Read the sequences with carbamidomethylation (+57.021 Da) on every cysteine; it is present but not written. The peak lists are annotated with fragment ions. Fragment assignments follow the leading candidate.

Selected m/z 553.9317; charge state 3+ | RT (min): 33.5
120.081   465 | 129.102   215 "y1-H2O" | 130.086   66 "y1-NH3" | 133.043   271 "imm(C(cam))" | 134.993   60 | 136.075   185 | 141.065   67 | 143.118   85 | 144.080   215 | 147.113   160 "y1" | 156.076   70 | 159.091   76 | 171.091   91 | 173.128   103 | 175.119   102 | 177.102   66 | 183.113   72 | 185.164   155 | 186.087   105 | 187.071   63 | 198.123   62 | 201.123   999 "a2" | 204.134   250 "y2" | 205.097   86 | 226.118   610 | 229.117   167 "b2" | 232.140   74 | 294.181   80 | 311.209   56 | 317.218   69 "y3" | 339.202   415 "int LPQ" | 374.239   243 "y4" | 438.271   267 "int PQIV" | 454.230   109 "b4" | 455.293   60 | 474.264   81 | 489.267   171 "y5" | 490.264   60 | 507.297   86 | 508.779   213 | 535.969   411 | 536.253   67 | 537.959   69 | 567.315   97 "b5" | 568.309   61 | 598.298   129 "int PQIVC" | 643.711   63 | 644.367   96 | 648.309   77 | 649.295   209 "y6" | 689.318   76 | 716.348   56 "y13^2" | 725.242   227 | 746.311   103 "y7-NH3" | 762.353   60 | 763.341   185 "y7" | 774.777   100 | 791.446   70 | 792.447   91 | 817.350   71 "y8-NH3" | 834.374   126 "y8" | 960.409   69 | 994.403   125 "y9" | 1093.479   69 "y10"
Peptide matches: {"DLPQIVCANCN[Deamidated]GLGK": "99%"}
PTMs: deamidation on N11
Theoretical neutral mass: 1658.7756 Da
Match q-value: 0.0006
Observed mass: 1658.773 Da

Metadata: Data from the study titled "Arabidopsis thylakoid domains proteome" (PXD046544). The sample originates from Arabidopsis thaliana. Conditions of this sample: strain: Col-0; genotype: wild type; material: thylakoid grana fraction. Digestion enzyme: trypsin. Spectra from Q Exactive, fragmentation method HCD.